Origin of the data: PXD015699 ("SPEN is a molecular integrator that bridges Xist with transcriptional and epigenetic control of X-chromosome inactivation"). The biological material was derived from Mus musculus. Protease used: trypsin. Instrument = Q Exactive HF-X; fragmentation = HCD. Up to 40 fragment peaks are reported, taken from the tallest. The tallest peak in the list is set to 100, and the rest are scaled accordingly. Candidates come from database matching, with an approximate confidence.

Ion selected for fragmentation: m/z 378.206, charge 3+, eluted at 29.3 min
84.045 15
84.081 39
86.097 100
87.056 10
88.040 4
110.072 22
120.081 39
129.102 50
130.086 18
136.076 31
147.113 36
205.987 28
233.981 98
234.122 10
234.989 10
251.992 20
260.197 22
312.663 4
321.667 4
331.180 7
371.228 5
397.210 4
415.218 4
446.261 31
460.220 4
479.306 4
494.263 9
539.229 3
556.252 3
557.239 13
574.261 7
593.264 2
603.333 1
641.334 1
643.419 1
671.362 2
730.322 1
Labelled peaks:
147.11  y1
260.20  y2
446.26  y4
331.18  b3
460.22  b4
574.26  b5
129.10  y1-H2O
130.09  y1-NH3
371.23  y3-H2O
556.25  b5-H2O
557.24  b5-NH3
84.05  immonium E-H2O
84.08  immonium K-NH3
86.10  immonium L/I
87.06  immonium N
Assignment: KAMENIGELK, probability 99%
Molecular formula: C48H85N13O16S
Monoisotopic mass: 1131.5958 Da
Matched intensity: 54%
Backbone bonds with an ion: 6 of 9
Measured neutral mass: 1131.596 Da